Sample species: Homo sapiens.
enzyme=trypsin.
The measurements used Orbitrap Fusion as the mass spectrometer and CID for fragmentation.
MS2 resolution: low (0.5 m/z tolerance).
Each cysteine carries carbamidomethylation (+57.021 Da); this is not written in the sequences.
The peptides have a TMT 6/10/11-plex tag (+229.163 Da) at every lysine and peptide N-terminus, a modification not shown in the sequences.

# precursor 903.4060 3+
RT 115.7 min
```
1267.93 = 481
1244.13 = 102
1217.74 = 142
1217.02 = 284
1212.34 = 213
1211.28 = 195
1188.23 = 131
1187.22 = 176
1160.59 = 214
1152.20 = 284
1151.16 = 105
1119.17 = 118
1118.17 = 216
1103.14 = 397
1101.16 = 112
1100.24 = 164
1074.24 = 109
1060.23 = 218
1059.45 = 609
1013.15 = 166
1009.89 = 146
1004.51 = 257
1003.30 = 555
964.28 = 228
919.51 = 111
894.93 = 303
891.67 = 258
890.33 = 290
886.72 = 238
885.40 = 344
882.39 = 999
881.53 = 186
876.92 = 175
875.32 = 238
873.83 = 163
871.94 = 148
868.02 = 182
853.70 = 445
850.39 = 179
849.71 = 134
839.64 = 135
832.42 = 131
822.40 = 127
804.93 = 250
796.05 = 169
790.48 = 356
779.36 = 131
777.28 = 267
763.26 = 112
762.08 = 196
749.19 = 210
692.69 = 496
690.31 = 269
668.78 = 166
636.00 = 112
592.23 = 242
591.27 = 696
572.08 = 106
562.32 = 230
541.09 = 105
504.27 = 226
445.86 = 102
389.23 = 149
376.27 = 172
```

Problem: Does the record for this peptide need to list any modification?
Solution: Affirmative: oxidation on M4.

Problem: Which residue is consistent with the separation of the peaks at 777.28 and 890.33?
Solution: That is a gap of 113.05, so it matches leucine or isoleucine (L/I) (residue mass 113.08).

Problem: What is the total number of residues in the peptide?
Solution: A total of 22 residues.

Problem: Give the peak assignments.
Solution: y3 389.23; y4 504.27; y5 591.27; y5 iso1 592.23; y6 690.31; b5 777.28; y14++ or b13-H2O++ 796.05; b13++ 804.93; y15++ 853.70; b6 890.33; b15-H2O++ 919.51; b16++ 1009.89; b17++ 1059.45; b18++ 1103.14; b19++ 1160.59; b20++ 1217.02; b21++ 1267.93

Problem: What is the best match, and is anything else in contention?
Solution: DGEM[Oxidation]VLLDGGCESSCYVSDITR (99%)